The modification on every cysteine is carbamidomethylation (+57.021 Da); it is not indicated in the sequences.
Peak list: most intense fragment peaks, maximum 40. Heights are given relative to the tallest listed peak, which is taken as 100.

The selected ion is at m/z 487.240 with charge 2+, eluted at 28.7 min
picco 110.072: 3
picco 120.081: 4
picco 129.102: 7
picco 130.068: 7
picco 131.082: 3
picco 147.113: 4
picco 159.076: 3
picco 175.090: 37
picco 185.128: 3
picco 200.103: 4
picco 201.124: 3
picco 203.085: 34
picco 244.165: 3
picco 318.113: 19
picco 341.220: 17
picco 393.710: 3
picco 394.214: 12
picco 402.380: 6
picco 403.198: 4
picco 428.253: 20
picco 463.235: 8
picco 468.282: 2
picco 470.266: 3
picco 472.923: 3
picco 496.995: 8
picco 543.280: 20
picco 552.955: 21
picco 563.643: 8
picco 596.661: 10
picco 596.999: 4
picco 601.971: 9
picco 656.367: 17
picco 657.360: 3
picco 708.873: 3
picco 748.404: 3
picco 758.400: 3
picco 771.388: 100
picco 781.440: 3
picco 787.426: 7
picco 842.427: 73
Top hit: MADLDSPPK
Assignment confidence: 90%
Modified residues: none; Molecular formula: C41H68N10O15S; Theoretical neutral mass: 972.4586 Da; Intensity explained: 70%; Precursor neutral mass: 972.465 Da; Residues whose order the peaks leave open: none
Interpreted peaks: 771.388 y7; 842.427 y8; 175.090 a2; 203.085 b2; 543.280 y5; 428.253 y4; 318.113 b3; 341.220 y3; 656.367 y6; 129.102 y1-H2O; 147.113 y1; 244.165 y2

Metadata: The sample was prepared from Homo sapiens. Protease for the digest: trypsin. The peptide ions were fragmented by HCD.